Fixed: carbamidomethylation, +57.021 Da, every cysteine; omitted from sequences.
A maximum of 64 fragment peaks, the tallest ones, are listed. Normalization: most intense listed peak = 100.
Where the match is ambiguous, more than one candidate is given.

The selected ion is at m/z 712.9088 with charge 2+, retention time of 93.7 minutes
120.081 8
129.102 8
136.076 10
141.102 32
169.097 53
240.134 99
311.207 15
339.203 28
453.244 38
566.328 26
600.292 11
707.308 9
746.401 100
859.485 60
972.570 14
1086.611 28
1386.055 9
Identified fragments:
* 746.401 = y(8)
* 240.134 = b(3)
* 859.485 = y(9)
* 169.097 = b(2)
* 453.244 = b(5)
* 141.102 = a(2)
* 1086.611 = y(11)
* 339.203 = b(4)
* 566.328 = b(6)
* 311.207 = a(4)
* 972.570 = y(10)
* 129.102 = y(1)-H2O
Top candidate: [Delta:H(2)C(2)]-AAAVNIIPTTTGAAK
Match confidence: 40%
Not ruled out: anything else, 60%
Precursor neutral mass: 1423.803 Da

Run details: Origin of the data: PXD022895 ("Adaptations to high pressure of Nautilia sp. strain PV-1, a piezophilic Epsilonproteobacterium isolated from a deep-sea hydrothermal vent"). Sampled organism(s): Nautilia sp. PV-1. Sample details: strain: PV-1; material: cells; genome: NZ_CP026530. Cleaved with trypsin. Spectra from Q Exactive HF.